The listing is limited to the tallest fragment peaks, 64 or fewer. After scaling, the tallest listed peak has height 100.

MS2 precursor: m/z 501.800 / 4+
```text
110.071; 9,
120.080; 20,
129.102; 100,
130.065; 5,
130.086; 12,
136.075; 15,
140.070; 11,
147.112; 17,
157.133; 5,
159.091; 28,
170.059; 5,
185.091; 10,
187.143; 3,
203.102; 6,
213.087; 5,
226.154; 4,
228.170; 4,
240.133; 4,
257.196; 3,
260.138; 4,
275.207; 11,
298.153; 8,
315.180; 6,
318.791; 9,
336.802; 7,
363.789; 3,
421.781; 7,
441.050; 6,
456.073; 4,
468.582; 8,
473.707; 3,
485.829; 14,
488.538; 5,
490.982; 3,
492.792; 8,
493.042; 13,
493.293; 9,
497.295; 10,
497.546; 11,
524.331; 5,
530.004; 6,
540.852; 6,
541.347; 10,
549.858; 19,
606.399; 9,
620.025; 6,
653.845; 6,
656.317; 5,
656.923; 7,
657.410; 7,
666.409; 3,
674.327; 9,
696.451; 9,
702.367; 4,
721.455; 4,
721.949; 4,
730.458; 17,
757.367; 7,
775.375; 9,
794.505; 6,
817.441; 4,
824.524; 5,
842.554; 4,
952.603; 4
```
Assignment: ETWKFTLQKARQIVKK
Conf.: secure, 99%
Modified residues: none | Formula: C93H154N26O23 | Bonds covered: 9 of 15 | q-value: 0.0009 | Protein match: Acyloxyacyl hydrolase (AOAH, P28039) | Organism: Homo sapiens | Neutral mass: 2003.171 Da
Identified fragments: y1-H2O (129.102) | imm(W) (159.091) | imm(F) (120.080) | y9^2 (549.858) | y12^2 (730.458) | y1 (147.112) | y8^2 (485.829) | y1-NH3 (130.086) | y2 (275.207) | parent-NH3^4 (497.546) | y9-NH3^2 (541.347) | parent-H2O^4 (497.295) | y10^2 (606.399) | b5-H2O (674.327) | b6-H2O (775.375) | y7^2 (421.781) | y11^2 (656.923) | b15^3 (620.025) | WK internal (315.180) | y13^2 (794.505) | y13^3 (530.004) | a2 (203.102) | b2-H2O (213.087) | y12-NH3^2 (721.949) | y12-H2O^2 (721.455) | y7 (842.554) | VK internal (228.170) | y2-H2O (257.196)

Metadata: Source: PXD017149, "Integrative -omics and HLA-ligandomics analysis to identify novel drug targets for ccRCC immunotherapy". Sample origin: Homo sapiens. The sample: material: tumor tissue; clinical group: clear cell renal cell carcinoma; extract: HLA class II peptides (Tü39 and L243 immunoprecipitation). Note that the peptides were measured with no protease digestion. The spectra come from LTQ Orbitrap, and fragmentation was by HCD.